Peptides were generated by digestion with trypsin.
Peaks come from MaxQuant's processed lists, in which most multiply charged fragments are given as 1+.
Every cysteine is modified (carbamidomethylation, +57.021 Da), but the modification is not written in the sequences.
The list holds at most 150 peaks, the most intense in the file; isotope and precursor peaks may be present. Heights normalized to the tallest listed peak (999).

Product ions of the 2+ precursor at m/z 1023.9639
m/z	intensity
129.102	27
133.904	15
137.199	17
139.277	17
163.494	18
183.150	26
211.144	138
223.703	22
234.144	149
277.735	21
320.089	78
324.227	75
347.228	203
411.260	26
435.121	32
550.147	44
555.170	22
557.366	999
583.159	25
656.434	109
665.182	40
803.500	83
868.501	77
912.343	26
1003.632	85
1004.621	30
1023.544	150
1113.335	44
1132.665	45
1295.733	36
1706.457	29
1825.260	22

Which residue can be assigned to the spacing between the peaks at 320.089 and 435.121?
It works out to 115.032, which fits aspartate (D) (residue mass 115.027).

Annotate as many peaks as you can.
mz,ion
234.144,y2
347.228,y3
557.366,y5
656.434,y6
803.500,y7
1003.632,y9
1132.665,y10
1295.733,y11
320.089,b3
435.121,b4
550.147,b5
665.182,b6
129.102,y1-18
1113.335,b10-18
183.150,internal PI-28
211.144,internal PI
324.227,internal PII
411.260,internal PIIS

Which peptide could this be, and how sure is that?
DGM(ox)DDDSYESIFVPIISK - secure

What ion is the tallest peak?
The identity of the m/z 557.366 peak is y5: the last 5 residues (PIISK), charge 1+.

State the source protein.
Histone deacetylase (LOC113496752, A0A7E5VU84, Trichoplusia ni), residues 231 to 248; number of other genes with the same peptide: 1.

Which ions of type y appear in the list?
y2, y3, y5, y6, y7, y9, y10 and y11.

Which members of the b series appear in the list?
b3, b4, b5 and b6.